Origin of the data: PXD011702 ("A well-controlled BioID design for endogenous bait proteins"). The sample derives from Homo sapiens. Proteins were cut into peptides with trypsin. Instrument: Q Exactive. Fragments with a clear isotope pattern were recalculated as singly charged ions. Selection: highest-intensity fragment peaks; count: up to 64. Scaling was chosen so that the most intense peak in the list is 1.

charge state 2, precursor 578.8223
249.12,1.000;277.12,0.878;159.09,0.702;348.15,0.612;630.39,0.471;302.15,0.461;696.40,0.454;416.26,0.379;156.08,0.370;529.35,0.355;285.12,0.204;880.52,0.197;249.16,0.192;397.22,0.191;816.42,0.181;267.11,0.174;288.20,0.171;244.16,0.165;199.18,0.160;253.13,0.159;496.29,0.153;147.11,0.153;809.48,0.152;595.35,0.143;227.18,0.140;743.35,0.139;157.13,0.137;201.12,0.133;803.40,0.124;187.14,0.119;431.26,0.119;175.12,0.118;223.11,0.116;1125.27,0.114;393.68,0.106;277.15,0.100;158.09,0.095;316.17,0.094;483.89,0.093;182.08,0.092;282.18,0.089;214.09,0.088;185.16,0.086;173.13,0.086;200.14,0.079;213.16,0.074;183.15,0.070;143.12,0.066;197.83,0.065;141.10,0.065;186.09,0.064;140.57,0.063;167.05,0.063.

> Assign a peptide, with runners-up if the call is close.
FEALTVVIQH (prob. 0.99)

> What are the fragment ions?
156.08  y1
249.12  a2
267.11  y2-17
277.12  b2
348.15  b3
397.22  y3
496.29  y4
595.35  y5
696.40  y6
809.48  y7
880.52  y8

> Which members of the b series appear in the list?
b2 and b3.

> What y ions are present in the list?
y1, y3, y4, y5, y6, y7 and y8.

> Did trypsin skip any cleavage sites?
None present.